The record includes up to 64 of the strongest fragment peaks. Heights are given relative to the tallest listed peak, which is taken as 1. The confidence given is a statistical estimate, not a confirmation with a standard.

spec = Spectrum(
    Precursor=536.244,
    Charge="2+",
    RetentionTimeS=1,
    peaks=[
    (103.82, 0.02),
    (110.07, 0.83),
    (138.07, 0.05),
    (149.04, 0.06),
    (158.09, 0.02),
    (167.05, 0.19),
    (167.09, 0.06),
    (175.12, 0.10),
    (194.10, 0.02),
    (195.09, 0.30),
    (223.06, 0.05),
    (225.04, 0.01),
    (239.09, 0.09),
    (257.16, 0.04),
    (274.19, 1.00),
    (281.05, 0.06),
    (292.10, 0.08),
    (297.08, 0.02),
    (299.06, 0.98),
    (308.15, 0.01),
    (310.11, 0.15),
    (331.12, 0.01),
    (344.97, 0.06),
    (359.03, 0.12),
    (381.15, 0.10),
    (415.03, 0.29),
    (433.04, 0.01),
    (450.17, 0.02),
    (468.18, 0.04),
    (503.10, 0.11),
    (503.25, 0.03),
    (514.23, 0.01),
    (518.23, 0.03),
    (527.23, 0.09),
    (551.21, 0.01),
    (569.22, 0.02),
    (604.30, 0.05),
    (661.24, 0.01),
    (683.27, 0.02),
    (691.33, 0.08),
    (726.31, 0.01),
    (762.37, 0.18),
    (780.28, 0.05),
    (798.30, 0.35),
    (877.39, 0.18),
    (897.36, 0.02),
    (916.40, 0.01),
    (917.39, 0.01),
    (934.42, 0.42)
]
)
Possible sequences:
  HGDASTGGDVR	0.99
Modifications: none
Theoretical neutral mass: 1070.4741 Da
Share of listed intensity explained: 66%
Bond coverage: 9 of 10
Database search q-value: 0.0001
Species: Marchantia polymorpha
Stretches of unproven order: none
Matched peaks:
110.07 imm. H
158.09 y1-NH3
167.09 a2
175.12 y1
195.09 b2
257.16 y2-NH3
274.19 y2
292.10 b3-H2O
310.11 b3
331.12 int(GDAS)
381.15 b4
450.17 b5-H2O
468.18 b5
503.25 y5
527.23 p-H2O 2+
551.21 b6-H2O
569.22 b6
604.30 y6
683.27 b8
691.33 y7
762.37 y8
780.28 b9-H2O
798.30 b9
877.39 y9
897.36 b10
916.40 y10-H2O
917.39 y10-NH3
934.42 y10

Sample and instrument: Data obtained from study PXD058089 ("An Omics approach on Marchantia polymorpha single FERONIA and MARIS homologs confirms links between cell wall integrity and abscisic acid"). Species of origin: Marchantia polymorpha. Sample conditions: run type: fraction series; material: thallus with rhizoids; pooled conditions: Tak-1, Tak-2, Mpfer-1, Mpmri-1; extract: strong cation exchange fractionation; fraction: SCX fraction 7. Proteins were digested with trypsin. Fragmentation by HCD; spectra measured on Q Exactive Plus.